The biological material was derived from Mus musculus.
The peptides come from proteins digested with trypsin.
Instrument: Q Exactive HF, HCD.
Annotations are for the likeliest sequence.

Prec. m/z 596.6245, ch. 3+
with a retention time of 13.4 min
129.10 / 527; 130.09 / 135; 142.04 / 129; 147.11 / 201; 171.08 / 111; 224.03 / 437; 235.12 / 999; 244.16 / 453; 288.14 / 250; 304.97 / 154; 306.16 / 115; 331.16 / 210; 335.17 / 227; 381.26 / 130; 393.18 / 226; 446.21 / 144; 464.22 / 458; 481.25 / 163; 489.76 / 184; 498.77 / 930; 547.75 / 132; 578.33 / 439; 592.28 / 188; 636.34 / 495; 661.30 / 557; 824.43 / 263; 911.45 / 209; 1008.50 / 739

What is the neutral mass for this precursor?
The neutral mass is 1786.852 Da, from (m/z − 1.00728) × 3.

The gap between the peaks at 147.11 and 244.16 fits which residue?
The two peaks differ by 97.05; this matches proline (P), residue mass 97.05.

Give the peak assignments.
235.12 b2 | 1008.50 y10 | 661.30 b7-H2O | 129.10 y1-H2O | 636.34 y6 | 464.22 b5 | 244.16 y2 | 824.43 y8 | 288.14 b3-H2O | 393.18 b4 | 331.16 b7-H2O 2+ | 911.45 y9 | 147.11 y1 | 592.28 b6 | 446.21 b5-H2O | 130.09 y1-NH3 | 306.16 b3

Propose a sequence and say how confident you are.
HPASAQSTPSSTPHASPK (99%)

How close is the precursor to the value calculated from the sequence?
The error is -4.6 ppm relative to the theoretical m/z of 596.6272.